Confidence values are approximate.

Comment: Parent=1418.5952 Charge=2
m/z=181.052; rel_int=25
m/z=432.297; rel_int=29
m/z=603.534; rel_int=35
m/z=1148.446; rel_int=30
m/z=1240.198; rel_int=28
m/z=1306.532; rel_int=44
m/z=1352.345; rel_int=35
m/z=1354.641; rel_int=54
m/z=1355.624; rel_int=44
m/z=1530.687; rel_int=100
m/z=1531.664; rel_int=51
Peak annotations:
b9	1148.446
b11	1306.532
y12	1530.687
Peptide call: HFQSC[+57.0215]SQC[+57.0215]LSAPPFVQC[+57.0215]GWC[+57.0215]HDK
Probability: 0.60
Precursor neutral mass: 2835.176 Da

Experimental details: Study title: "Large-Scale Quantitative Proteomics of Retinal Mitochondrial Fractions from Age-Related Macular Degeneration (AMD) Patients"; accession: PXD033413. Material from Homo sapiens was analysed. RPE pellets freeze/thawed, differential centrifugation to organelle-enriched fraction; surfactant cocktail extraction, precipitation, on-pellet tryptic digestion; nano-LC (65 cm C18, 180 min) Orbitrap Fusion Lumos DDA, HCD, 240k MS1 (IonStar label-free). Sample details: material: retinal pigment epithelium, organelle-enriched fraction; clinical group: early AMD (Minnesota Grading System stage 2). The enzyme used for digestion was trypsin. Analysis was carried out on Orbitrap Fusion Lumos.